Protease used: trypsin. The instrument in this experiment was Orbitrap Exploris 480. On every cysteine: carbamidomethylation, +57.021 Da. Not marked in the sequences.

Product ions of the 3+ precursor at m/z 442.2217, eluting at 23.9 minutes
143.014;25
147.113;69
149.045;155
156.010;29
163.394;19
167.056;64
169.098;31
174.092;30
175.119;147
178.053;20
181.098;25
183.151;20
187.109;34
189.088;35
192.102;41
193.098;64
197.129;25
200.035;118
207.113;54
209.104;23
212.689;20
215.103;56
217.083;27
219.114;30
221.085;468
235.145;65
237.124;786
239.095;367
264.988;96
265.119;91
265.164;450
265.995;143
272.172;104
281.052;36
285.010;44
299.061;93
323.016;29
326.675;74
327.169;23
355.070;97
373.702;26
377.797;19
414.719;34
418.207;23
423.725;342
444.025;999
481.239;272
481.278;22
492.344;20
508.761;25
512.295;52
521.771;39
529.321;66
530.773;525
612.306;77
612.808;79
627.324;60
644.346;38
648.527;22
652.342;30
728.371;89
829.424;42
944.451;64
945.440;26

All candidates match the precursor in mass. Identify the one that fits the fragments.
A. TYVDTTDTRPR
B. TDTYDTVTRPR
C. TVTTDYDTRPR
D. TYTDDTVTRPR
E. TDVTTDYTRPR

TYVDTTDTRPR (A). b and y ions with a match: 10 for A, 6 for B, 6 for C, 7 for D and 6 for E.

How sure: secure
Fragment matches: 175.12 -> y(1) | 272.17 -> y(2) | 529.32 -> y(4) | 265.16 -> y(4)++ | 644.35 -> y(5) | 423.73 -> y(7)++ | 481.24 -> y(8)++ | 530.77 -> y(9)++ | 612.31 -> y(10)++ | 265.12 -> b(2) | 512.30 -> y(4)-NH3 | 627.32 -> y(5)-NH3 | 728.37 -> y(6)-NH3 | 829.42 -> y(7)-NH3 | 414.72 -> y(7)-H2O++ | 944.45 -> y(8)-NH3 | 521.77 -> y(9)-H2O++ | 237.12 -> a(2) | 187.11 -> int. VD-CO | 189.09 -> int. DT-CO | 215.10 -> int. VD | 217.08 -> int. DT | 612.81 -> y(10)++ isotope